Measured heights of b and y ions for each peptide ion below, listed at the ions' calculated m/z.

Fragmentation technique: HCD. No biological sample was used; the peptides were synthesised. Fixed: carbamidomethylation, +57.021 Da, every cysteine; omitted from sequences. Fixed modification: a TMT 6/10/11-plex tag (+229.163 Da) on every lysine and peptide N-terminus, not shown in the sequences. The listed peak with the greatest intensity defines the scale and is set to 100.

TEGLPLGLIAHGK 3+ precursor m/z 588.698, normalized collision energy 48
peak 630.366 / 100.0 b4
peak 433.297 / 99.0 y2
peak 517.282 / 64.0 b3
peak 285.682 / 34.0 y3²⁺
peak 897.524 / 25.0 b7
peak 570.356 / 24.0 y3
peak 376.276 / 22.0 y1
peak 460.260 / 18.0 b2
peak 641.393 / 15.0 y4
peak 331.218 / 11.0 b1
peak 840.503 / 9.0 b6
peak 727.419 / 5.0 b5
peak 1010.608 / 4.0 b8
peak 321.200 / 3.0 y4²⁺
peak 754.477 / 3.0 y5

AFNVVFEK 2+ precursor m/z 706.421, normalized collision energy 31
peak 652.387 / 100.0 y3
peak 661.387 / 93.0 b4
peak 751.455 / 93.0 y4
peak 301.207 / 86.0 b1
peak 376.276 / 79.0 y1
peak 760.456 / 79.0 b5
peak 562.319 / 74.0 b3
peak 448.276 / 49.0 b2
peak 505.318 / 42.0 y2
peak 1111.635 / 40.0 y7
peak 964.567 / 38.0 y6
peak 1036.567 / 30.0 b7
peak 850.524 / 27.0 y5
peak 907.524 / 26.0 b6

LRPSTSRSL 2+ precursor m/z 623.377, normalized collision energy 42
peak 747.400 / 100.0 y7
peak 514.314 / 83.1 b7²⁺
peak 557.830 / 73.2 b8²⁺
peak 343.254 / 36.6 b1
peak 219.134 / 35.2 y2
peak 499.355 / 33.8 b2
peak 871.520 / 26.8 b6
peak 132.102 / 16.9 y1
peak 375.235 / 11.3 y3
peak 462.267 / 11.3 y4
peak 374.203 / 8.5 y7²⁺

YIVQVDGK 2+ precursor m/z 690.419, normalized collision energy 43
peak 393.234 / 100.0 b1
peak 433.297 / 83.0 y2
peak 506.318 / 57.0 b2
peak 605.386 / 30.0 b3
peak 548.324 / 20.0 y3
peak 733.445 / 19.0 b4
peak 647.393 / 16.0 y4
peak 874.520 / 12.0 y6
peak 376.276 / 10.0 y1
peak 775.451 / 10.0 y5
peak 947.540 / 7.0 b6
peak 832.513 / 6.0 b5
peak 987.604 / 6.0 y7